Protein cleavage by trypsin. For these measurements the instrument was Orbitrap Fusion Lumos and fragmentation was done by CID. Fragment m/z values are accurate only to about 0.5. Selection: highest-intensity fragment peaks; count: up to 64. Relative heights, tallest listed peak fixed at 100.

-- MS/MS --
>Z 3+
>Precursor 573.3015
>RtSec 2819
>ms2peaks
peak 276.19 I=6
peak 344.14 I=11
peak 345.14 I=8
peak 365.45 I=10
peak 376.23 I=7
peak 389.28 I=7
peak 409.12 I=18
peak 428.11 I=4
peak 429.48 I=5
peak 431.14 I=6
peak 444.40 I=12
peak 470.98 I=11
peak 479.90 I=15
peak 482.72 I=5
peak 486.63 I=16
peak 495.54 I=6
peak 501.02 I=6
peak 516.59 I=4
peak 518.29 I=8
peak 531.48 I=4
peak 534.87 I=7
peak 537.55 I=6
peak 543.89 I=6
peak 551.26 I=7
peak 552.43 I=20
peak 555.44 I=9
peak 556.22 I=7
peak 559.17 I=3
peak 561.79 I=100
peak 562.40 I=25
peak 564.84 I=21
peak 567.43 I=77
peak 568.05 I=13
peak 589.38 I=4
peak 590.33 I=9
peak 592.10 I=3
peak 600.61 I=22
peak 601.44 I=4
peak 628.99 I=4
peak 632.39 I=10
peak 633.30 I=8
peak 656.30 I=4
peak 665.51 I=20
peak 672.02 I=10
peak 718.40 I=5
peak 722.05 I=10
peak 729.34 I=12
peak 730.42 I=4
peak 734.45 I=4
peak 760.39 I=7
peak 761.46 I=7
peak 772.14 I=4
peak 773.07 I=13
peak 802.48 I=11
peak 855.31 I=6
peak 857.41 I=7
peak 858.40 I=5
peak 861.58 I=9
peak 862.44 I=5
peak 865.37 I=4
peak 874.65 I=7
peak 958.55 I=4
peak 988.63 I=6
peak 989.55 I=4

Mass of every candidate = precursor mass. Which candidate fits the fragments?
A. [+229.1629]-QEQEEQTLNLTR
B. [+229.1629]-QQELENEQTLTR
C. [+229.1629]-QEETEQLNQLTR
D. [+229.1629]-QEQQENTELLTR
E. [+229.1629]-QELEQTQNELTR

Answer: E

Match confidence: 99%
Peak labels: y2 at 276.19, b4^2 at 365.45, y3 at 389.28, b6-H2O^2 at 470.98, b6^2 at 479.90, y8^2 at 495.54, y4 at 518.29, b7^2 at 543.89, prec-H2O^3 at 567.43, y5 at 632.39, b9^2 at 665.51, y11-H2O^2 at 672.02, b10^2 at 722.05, b4 at 729.34, b4+i at 730.42, y6 at 760.39, b5 at 857.41, y7 at 861.58, y7+i at 862.44, b6 at 958.55